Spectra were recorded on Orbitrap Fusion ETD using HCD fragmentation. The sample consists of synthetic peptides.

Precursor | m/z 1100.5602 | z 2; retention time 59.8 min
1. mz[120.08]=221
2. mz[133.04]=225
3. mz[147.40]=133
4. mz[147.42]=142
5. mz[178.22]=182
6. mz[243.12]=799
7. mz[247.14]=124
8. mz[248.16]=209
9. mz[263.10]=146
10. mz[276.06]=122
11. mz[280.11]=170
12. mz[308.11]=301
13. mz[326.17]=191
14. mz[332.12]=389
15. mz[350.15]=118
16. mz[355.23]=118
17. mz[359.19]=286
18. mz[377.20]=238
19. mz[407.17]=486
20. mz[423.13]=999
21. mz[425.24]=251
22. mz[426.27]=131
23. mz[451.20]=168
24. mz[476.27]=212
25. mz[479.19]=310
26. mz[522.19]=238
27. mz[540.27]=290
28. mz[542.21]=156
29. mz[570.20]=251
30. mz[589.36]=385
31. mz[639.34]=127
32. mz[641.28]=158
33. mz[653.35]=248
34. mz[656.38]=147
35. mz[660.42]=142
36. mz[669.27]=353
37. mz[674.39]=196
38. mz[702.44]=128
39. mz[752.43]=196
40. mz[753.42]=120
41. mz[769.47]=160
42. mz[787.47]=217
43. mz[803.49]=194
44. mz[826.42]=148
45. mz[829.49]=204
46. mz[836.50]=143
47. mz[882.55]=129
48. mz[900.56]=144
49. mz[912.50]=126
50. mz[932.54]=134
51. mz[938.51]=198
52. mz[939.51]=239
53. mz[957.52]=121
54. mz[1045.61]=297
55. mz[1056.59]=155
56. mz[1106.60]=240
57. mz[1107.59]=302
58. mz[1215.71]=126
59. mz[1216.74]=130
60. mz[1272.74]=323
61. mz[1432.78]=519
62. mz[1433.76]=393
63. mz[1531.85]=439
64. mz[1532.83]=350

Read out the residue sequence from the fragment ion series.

Since the precursor at m/z 1100.5602 has charge 2+, its neutral mass is 2199.106 Da.

y ladder, starting at 19.018 for water plus a proton, read from the C-terminus:
y2 248.16: +229.14 = a gap consistent with K + T
y3 377.20: +129.04 = E
y4 476.27: +99.07 = V
y5 589.36: +113.09 = L/I
y6 702.44: +113.08 = L/I
y7 803.49: +101.05 = T
y8 932.54: +129.05 = E
y9 1045.61: +113.07 = L/I
y11 1215.71: +170.10 = a gap consistent with A + V, or G + L/I
y12 1272.74: +57.03 = G
y13 1432.78: +160.04 = C(+57.02)
y14 1531.85: +99.07 = V
Gap between the last y ion and the whole peptide (MH+): 668.26 = a gap, left open

b fragments, read from the N-terminus, starting with one proton (1.007):
b2 263.10: +262.09 = a gap consistent with D + F, or M + M
b3 423.13: +160.03 = C(+57.02)
b4 570.20: +147.07 = F
b5 669.27: +99.07 = V

These steps get as far as (262.09 Da)C[+57.0215]FVVC[+57.0215]G(170.10 Da)LETLLVE(229.14 Da), leaving the gaps open. Any L could be I.

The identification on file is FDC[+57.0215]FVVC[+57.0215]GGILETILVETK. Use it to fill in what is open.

Gap 262.09 -> FD (262.095)
Gap 170.10 -> GI (170.106)
Gap 229.14 -> TK (229.143)
Total: 2199.096 Da calculated, 2199.106 Da from the precursor.

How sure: 0.99
Fragment assignments: 120.08 [imm. F]; 133.04 [imm. C(cam)]; 248.16 [y2]; 263.10 [b2]; 359.19 [y3-H2O]; 377.20 [y3]; 407.17 [C[+57.0215]FV internal]; 423.13 [b3]; 476.27 [y4]; 522.19 [DC[+57.0215]FV internal]; 542.21 [a4]; 570.20 [b4]; 589.36 [y5]; 641.28 [a5]; 669.27 [b5]; 702.44 [y6]; 803.49 [y7]; 932.54 [y8]; 1045.61 [y9]; 1215.71 [y11]; 1272.74 [y12]; 1432.78 [y13]; 1433.76 [y13 iso1]; 1531.85 [y14]